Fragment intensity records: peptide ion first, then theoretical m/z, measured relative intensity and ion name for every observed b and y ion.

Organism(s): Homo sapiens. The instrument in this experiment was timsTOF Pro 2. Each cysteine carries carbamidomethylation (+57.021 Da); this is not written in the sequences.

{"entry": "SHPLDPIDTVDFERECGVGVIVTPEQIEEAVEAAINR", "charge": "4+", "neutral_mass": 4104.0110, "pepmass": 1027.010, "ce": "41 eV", "peaks": {"289.162": [20, "y2+"], "473.283": [45, "y4+"], "544.320": [9, "y5+"], "550.262": [43, "b5+"], "671.852": [100, "y12++"], "673.363": [10, "y6+"], "772.431": [53, "y7+"], "784.899": [46, "y14++"], "843.468": [19, "y8+"], "956.431": [29, "b16++"], "972.511": [54, "y9+"], "1034.476": [38, "b18++"], "1062.986": [44, "b19++"], "1112.521": [90, "b20++"], "1214.638": [9, "y11+"], "1218.597": [42, "b22++"], "1269.121": [36, "b23++"], "1320.177": [9, "y24++"], "1342.696": [76, "y12+"], "1568.792": [10, "y14+"], "1622.781": [9, "b14+"]}}

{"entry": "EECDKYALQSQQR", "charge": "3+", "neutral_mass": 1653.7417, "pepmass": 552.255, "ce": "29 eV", "peaks": {"303.178": [56, "y2+"], "431.236": [47, "y3+"], "518.268": [92, "y4+"], "618.820": [39, "y10++"], "646.327": [100, "y5+"], "698.836": [28, "y11++"], "759.411": [65, "y6+"], "993.511": [61, "y8+"]}}

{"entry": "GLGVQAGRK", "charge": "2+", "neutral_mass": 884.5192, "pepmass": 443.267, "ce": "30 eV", "peaks": {"228.134": [28, "b3+"], "303.214": [16, "y2+"], "431.272": [33, "y4+"], "559.331": [27, "y5+"], "658.399": [67, "y6+"], "715.421": [100, "y7+"], "739.421": [5, "b8+"]}}

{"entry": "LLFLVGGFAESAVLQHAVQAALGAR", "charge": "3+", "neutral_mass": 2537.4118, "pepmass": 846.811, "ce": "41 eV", "peaks": {"227.175": [58, "b2+"], "303.178": [100, "y3+"], "374.244": [53, "b3+"], "487.299": [21, "y5+"], "487.328": [21, "b4+"], "497.283": [62, "y10++"], "586.396": [20, "b5+"], "617.854": [79, "y12++"], "667.389": [39, "y13++"], "686.394": [58, "y7+"], "702.907": [61, "y14++"], "785.463": [11, "y8+"], "810.944": [46, "y16++"], "846.463": [55, "y17++"], "856.500": [32, "y9+"], "919.997": [22, "y18++"], "977.019": [47, "y20++"], "993.559": [57, "y10+"], "1026.553": [22, "y21++"], "1026.568": [34, "b20++"], "1083.095": [36, "y22++"], "1121.617": [26, "y11+"], "1156.629": [62, "y23++"], "1213.171": [43, "y24++"], "1234.702": [11, "y12+"], "1491.839": [11, "y15+"], "1620.882": [57, "y16+"]}}

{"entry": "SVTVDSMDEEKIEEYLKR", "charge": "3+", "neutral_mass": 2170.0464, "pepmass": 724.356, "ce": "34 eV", "peaks": {"288.155": [28, "b3+"], "416.298": [18, "y3+"], "539.816": [27, "y8++"], "579.361": [40, "y4+"], "611.269": [8, "b11++"], "668.859": [19, "y10++"], "708.404": [26, "y5+"], "726.372": [18, "y11++"], "835.409": [16, "y13++"], "837.446": [6, "y6+"], "892.922": [100, "y14++"], "942.456": [54, "y15++"], "950.531": [43, "y7+"], "992.980": [84, "y16++"], "1078.625": [14, "y8+"], "1207.668": [8, "y9+"], "1336.711": [16, "y10+"], "1451.738": [28, "y11+"]}}

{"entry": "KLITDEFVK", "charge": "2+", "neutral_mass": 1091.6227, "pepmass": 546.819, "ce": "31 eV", "peaks": {"355.270": [38, "b3+"], "393.250": [9, "y3+"], "522.292": [60, "y4+"], "571.345": [20, "b5+"], "637.319": [100, "y5+"], "700.388": [35, "b6+"], "738.367": [42, "y6+"], "847.456": [34, "b7+"], "851.451": [35, "y7+"], "964.535": [35, "y8+"]}}

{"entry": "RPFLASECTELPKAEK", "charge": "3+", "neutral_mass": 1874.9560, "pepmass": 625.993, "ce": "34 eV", "peaks": {"254.161": [18, "b2+"], "286.674": [23, "y5++"], "343.216": [48, "y6++"], "347.193": [15, "y3+"], "401.230": [58, "b3+"], "475.287": [22, "y4+"], "514.314": [60, "b4+"], "572.340": [100, "y5+"], "585.351": [61, "b5+"], "596.277": [36, "b10++"], "672.383": [47, "b6+"], "685.424": [17, "y6+"], "801.425": [37, "b7+"], "814.467": [7, "y7+"], "915.515": [27, "y8+"], "961.456": [37, "b8+"], "1062.504": [28, "b9+"], "1075.545": [28, "y9+"], "1191.546": [27, "b10+"], "1204.588": [9, "y10+"], "1291.620": [7, "y11+"], "1304.630": [32, "b11+"]}}

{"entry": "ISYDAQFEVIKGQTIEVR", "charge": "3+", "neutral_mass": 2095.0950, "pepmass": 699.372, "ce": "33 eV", "peaks": {"274.187": [16, "y2+"], "403.230": [26, "y3+"], "465.772": [72, "y8++"], "479.214": [29, "b4+"], "516.314": [8, "y4+"], "522.314": [10, "y9++"], "550.251": [16, "b5+"], "571.848": [22, "y10++"], "617.362": [9, "y5+"], "636.370": [21, "y11++"], "676.348": [29, "b12++"], "678.309": [10, "b6+"], "709.904": [29, "y12++"], "745.420": [20, "y6+"], "773.933": [35, "y13++"], "802.442": [51, "y7+"], "809.452": [23, "y14++"], "825.378": [4, "b7+"], "866.965": [25, "y15++"], "930.537": [41, "y8+"], "948.497": [42, "y16++"], "954.420": [19, "b8+"], "992.013": [100, "y17++"], "1043.621": [30, "y9+"], "1053.489": [4, "b9+"], "1142.689": [19, "y10+"], "1271.732": [13, "y11+"], "1418.800": [46, "y12+"]}}

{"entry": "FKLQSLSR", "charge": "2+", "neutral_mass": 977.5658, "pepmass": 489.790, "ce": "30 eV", "peaks": {"262.151": [21, "y2+"], "276.171": [41, "b2+"], "375.235": [46, "y3+"], "389.255": [30, "b3+"], "462.267": [49, "y4+"], "517.313": [11, "b4+"], "590.326": [87, "y5+"], "703.410": [100, "y6+"], "831.505": [27, "y7+"]}}

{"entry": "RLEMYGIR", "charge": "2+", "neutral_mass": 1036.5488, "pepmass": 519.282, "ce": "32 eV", "peaks": {"399.235": [60, "b3+"], "508.288": [58, "y4+"], "530.276": [96, "b4+"], "639.328": [23, "y5+"], "693.339": [52, "b5+"], "750.360": [100, "b6+"], "768.371": [92, "y6+"], "863.444": [44, "b7+"], "881.455": [46, "y7+"]}}

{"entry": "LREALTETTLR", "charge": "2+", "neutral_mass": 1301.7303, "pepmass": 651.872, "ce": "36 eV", "peaks": {"389.251": [16, "y3+"], "399.235": [100, "b3+"], "684.404": [14, "b6+"], "720.389": [30, "y6+"], "813.446": [45, "b7+"], "833.473": [16, "y7+"], "904.510": [16, "y8+"], "914.494": [42, "b8+"], "1015.542": [32, "b9+"], "1033.552": [63, "y9+"]}}

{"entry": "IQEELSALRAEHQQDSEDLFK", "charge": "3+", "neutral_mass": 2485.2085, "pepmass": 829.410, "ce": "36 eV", "peaks": {"242.150": [100, "b2+"], "294.181": [38, "y2+"], "371.193": [16, "b3+"], "407.265": [59, "y3+"], "522.292": [21, "y4+"], "817.418": [74, "b14++"], "853.394": [41, "y7+"], "874.932": [16, "b15++"], "893.940": [96, "y15++"], "937.456": [75, "y16++"], "993.998": [35, "y17++"], "1058.519": [74, "y18++"], "1123.040": [53, "y19++"]}}

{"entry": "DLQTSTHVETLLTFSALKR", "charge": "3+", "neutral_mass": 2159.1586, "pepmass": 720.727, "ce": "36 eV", "peaks": {"229.118": [93, "b2+"], "303.214": [34, "y2+"], "357.177": [43, "b3+"], "361.221": [38, "y6++"], "411.745": [100, "y7++"], "416.298": [18, "y3+"], "487.335": [82, "y4+"], "506.241": [30, "b9++"], "524.829": [69, "y9++"], "556.765": [32, "b10++"], "574.367": [35, "y5+"], "575.353": [42, "y10++"], "613.307": [61, "b11++"], "669.849": [62, "b12++"], "689.409": [24, "y12++"], "720.372": [26, "b13++"], "721.436": [50, "y6+"], "757.938": [44, "y13++"], "783.363": [18, "b7+"], "808.462": [9, "y14++"], "822.483": [45, "y7+"], "851.978": [33, "y15++"], "882.432": [9, "b8+"], "902.502": [64, "y16++"], "935.567": [18, "y8+"], "966.531": [52, "y17++"], "1011.474": [9, "b9+"], "1048.651": [34, "y9+"], "1112.522": [39, "b10+"], "1149.699": [22, "y10+"], "1225.606": [8, "b11+"], "1278.742": [24, "y11+"], "1338.690": [8, "b12+"], "1377.810": [22, "y12+"]}}